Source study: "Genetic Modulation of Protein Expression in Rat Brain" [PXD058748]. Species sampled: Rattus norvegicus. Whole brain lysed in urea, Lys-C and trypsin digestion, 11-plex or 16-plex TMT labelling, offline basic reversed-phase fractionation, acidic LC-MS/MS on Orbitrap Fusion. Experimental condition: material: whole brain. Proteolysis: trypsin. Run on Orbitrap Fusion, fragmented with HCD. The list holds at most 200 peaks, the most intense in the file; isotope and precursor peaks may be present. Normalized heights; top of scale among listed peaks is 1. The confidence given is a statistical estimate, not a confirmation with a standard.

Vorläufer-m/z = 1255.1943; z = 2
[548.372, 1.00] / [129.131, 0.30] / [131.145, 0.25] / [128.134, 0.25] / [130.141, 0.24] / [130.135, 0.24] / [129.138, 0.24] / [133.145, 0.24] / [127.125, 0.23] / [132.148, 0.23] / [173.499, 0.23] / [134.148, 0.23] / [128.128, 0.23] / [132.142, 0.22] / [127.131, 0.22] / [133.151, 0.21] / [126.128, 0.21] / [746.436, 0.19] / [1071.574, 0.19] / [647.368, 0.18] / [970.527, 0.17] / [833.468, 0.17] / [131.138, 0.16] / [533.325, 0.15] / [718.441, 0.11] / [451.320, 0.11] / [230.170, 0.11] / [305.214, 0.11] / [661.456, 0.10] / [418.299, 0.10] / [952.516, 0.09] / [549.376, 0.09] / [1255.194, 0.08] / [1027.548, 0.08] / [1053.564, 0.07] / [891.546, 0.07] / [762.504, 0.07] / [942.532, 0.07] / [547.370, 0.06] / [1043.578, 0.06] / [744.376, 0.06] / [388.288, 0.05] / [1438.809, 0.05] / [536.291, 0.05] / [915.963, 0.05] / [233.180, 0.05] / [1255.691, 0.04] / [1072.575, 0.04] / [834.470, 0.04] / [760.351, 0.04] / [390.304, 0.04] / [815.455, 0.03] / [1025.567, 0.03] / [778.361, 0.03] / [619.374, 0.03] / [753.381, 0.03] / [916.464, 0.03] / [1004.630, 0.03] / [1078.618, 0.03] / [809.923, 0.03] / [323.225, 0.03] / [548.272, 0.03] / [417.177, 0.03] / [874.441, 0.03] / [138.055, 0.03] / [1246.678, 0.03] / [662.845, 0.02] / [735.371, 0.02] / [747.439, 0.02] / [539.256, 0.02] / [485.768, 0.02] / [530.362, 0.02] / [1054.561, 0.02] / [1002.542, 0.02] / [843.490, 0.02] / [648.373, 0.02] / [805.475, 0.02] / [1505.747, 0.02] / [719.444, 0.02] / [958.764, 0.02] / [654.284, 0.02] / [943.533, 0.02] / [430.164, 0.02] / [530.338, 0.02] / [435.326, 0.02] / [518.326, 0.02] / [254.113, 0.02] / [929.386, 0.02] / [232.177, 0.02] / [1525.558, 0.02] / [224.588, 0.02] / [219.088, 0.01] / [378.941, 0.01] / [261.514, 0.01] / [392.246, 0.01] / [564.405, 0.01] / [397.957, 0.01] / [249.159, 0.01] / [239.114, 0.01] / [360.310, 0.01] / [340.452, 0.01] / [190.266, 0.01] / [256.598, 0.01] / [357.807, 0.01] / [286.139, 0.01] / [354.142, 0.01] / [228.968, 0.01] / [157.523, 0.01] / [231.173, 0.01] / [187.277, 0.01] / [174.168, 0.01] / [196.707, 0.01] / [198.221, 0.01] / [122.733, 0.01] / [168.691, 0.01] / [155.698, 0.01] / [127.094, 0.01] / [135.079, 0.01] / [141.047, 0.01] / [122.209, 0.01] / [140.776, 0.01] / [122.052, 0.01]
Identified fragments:
y1 +K(tmtpro): 451.320
y2 +P: 548.372
y3 +L: 661.456
y4 +T: 762.504
y5 +E: 891.546
y6 +I: 1004.630
y10: 1438.809
b1 +(tmtpro)-L: 418.299
b2 +D: 533.325
b3 +N: 647.368
b4 +V: 746.436
b5 +S: 833.468
b6 +H: 970.527
b7 +T: 1071.574
b11: 1505.747
b11(2+): 753.381
b12(2+) +I: 809.923
b13(2+) +E: 874.441
y2-H2O: 530.362
b5-H2O: 815.455
b6-H2O: 952.516
b7-H2O: 1053.564
b10-H2O(2+): 662.845
b11-H2O(2+): 744.376
b14-H2O(2+): 915.963
a1: 390.304
a3: 619.374
a4: 718.441
a5: 805.475
a6: 942.532
a7: 1043.578
parent-NH3(2+): 1246.678
parent(2+): 1255.194
internal HT: 239.114
internal TPS: 286.139
internal PSSYI: 548.272
cleaved tag: 305.214
reporter ion: 126.128
reporter ion: 127.125
reporter ion: 127.131
reporter ion: 128.128
reporter ion: 128.134
reporter ion: 129.131
reporter ion: 129.138
reporter ion: 130.135
reporter ion: 130.141
reporter ion: 131.138
reporter ion: 131.145
reporter ion: 132.142
reporter ion: 132.148
reporter ion: 133.145
reporter ion: 133.151
reporter ion: 134.148
y2 isotope: 549.376
b3 isotope: 648.373
a4 isotope: 719.444
b4 isotope: 747.439
b5 isotope: 834.470
b14-H2O(2+) isotope: 916.464
a6 isotope: 943.533
b7-H2O isotope: 1054.561
b7 isotope: 1072.575
parent(2+) isotope: 1255.691
Best match: (tmtpro)-LDNVSHTPSSYIETLPK(tmtpro) 99%
Modified residues: a TMTpro tag on the N-terminus and a TMTpro tag on K17
Elemental formula: C100[13C]14H183N23[15N]4O35
Precursor error: +0.8 ppm
Bond coverage: 13 of 16
Measured neutral mass: 2508.374 Da
Order taken from the database: P8-Y11